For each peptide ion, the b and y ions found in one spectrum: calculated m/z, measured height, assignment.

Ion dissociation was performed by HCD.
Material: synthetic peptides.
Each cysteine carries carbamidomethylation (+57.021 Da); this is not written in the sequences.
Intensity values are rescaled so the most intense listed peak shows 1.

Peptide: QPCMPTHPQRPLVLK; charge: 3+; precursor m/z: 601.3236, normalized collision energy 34
<pre>
147.11(0.35) y1+;
226.12(0.07) b2+;
260.20(0.26) y2+;
359.27(0.03) y3+;
427.28(0.03) y7++;
475.81(0.35) y8++;
544.34(0.28) y9++;
569.40(0.06) y5+;
594.86(0.09) y10++;
643.39(0.90) y11++;
708.91(0.19) y12++;
725.50(0.04) y6+;
771.89(0.03) b13++;
788.93(0.26) y13++;
828.43(0.06) b14++;
853.56(0.05) y7+;
950.61(1.00) y8+;
1087.67(0.06) y9+;
1188.72(0.02) y10+;
1285.77(0.08) y11+
</pre>

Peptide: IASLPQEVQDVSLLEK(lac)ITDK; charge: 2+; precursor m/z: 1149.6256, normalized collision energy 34
<pre>
147.11(0.23) y1+;
185.13(0.73) b2+;
262.14(0.15) y2+;
272.16(1.00) b3+;
363.19(0.60) y3+;
385.24(0.08) b4+;
476.27(0.34) y4+;
676.39(0.54) y5+;
805.43(0.36) y6+;
918.51(0.39) y7+;
957.51(0.24) y16++;
1031.60(0.21) y8+;
1118.63(0.68) y9+;
1217.70(0.37) y10+;
1332.73(0.49) y11+;
1460.78(0.41) y12+;
1559.85(0.31) y13+;
1688.90(0.19) y14+;
1914.01(0.31) y16+
</pre>

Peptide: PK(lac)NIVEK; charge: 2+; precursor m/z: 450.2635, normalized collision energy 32
<pre>
147.11(0.88) y1+;
263.16(0.02) b4++;
276.16(0.43) y2+;
298.18(0.37) b2+;
312.69(0.04) b5++;
375.22(0.16) y3+;
401.74(0.01) y6++;
412.22(0.64) b3+;
488.31(0.04) y4+;
525.30(1.00) b4+;
602.35(0.29) y5+;
624.37(0.25) b5+;
753.41(0.12) b6+;
802.47(0.38) y6+
</pre>

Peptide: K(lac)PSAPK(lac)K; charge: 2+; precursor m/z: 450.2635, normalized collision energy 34
<pre>
147.11(0.11) y1+;
298.18(0.39) b2+;
347.23(0.10) y2+;
350.21(0.33) y6++;
385.21(0.08) b3+;
444.28(1.00) y3+;
456.25(0.11) b4+;
515.32(0.21) y4+;
553.30(0.08) b5+;
602.35(0.40) y5+;
699.40(0.74) y6+;
753.41(0.02) b6+
</pre>